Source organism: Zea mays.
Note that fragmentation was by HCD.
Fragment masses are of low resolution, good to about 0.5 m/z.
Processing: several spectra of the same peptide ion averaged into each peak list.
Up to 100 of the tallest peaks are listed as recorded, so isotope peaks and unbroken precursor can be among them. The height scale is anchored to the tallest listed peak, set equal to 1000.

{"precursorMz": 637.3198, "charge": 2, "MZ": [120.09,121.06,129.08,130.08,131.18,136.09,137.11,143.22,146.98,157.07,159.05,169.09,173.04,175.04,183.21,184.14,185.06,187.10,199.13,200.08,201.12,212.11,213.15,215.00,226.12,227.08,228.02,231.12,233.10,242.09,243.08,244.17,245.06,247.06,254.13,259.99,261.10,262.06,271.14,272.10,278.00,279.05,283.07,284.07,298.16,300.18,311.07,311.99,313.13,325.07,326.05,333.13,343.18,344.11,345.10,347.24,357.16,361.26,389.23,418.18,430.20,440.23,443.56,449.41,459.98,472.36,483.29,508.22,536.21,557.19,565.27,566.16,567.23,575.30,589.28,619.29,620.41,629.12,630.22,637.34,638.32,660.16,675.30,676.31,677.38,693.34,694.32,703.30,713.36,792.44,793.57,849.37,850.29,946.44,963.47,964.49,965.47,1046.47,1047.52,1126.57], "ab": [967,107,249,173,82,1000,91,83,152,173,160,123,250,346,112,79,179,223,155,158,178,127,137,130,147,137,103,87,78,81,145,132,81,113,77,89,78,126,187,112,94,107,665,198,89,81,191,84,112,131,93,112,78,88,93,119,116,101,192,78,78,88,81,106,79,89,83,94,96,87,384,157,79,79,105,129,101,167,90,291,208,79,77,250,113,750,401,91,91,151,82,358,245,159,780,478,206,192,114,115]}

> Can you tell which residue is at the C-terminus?
R, that is, arginine.

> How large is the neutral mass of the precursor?
Mass (neutral) 1272.625 Da, computed as (m/z − 1.00728) × 2.

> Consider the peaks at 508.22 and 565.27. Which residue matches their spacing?
A difference of 57.05 is observed; it matches glycine (G), residue mass 57.02.

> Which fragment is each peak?
| m/z | ion |
|---|---|
| 136.09 | imm. Y |
| 157.07 | y1-H2O |
| 175.04 | y1 |
| 262.06 | y2 |
| 283.07 | a2 |
| 311.07 | b2 |
| 343.18 | y3-H2O |
| 344.11 | y3-NH3 |
| 347.24 | y6 2+ |
| 361.26 | y3 |
| 508.22 | y4 |
| 565.27 | y5 |
| 566.16 | y5 iso1 |
| 675.30 | y6-H2O |
| 676.31 | y6-NH3 |
| 677.38 | y6-NH3 iso1 |
| 693.34 | y6 |
| 694.32 | y6 iso1 |
| 792.44 | y7 |
| 793.57 | y7 iso1 |
| 849.37 | y8 |
| 850.29 | y8 iso1 |
| 946.44 | y9-NH3 |
| 963.47 | y9 |
| 964.49 | y9 iso1 |
| 1126.57 | y10 |

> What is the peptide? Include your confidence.
FYNGVQGFVSR, 99%

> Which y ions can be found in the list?
y1, y2, y3, y4, y5, y6, y7, y8, y9 and y10.

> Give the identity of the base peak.
m/z 136.09 is labelled imm. Y, which refers to the immonium ion of tyrosine.